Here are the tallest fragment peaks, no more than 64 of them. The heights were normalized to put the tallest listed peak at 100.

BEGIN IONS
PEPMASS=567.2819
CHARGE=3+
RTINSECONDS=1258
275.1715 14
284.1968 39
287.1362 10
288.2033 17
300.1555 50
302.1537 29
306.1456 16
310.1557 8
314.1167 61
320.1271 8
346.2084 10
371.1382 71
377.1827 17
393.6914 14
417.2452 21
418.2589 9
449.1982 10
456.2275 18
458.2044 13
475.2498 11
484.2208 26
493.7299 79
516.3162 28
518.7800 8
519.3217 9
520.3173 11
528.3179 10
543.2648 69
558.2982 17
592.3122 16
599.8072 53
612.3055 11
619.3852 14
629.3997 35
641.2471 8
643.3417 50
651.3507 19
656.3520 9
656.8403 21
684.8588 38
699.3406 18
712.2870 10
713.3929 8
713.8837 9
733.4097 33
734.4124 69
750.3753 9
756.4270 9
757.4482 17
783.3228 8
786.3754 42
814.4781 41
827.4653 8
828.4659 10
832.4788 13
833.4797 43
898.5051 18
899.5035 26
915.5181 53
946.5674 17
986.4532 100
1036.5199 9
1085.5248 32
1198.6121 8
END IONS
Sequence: EAMGLLVAESSHEAAGK
Confidence: 0.99
PTMs: none
Chemical formula: C71H118N20O26S
Precursor mass error: -0.5 ppm
Bond coverage: 12 of 16
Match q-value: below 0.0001
Ions assigned: 986.4532 y10, 493.7299 y10++, 371.1382 b4-H2O, 543.2648 y11++, 314.1167 b3-H2O, 599.8072 y12++, 300.1555 int. VAE, 786.3754 y8, 284.1968 int. GLL, 684.8588 y14++, 1085.5248 y11, 302.1537 int. MGL, 484.2208 b5-H2O, 699.3406 y7, 393.6914 y8++, 275.1715 y3, 475.2498 y5, 612.3055 y6, 346.2084 y4, 750.3753 y15++, 656.3520 y13++, 1198.6121 y12

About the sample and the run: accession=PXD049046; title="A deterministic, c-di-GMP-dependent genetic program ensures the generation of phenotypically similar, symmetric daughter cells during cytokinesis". Species sampled: Myxococcus xanthus. Recorded for this sample: material: cells; treatment: biotin 100 µM and cephalexin 35 µg/ml; time: 4 h; medium: 1% CTT liquid medium; extract: streptavidin enrichment of biotinylated proteins, on-bead tryptic digest. Digestion protease: trypsin. Tandem mass spectra were obtained on Orbitrap Exploris 480 by means of HCD fragmentation.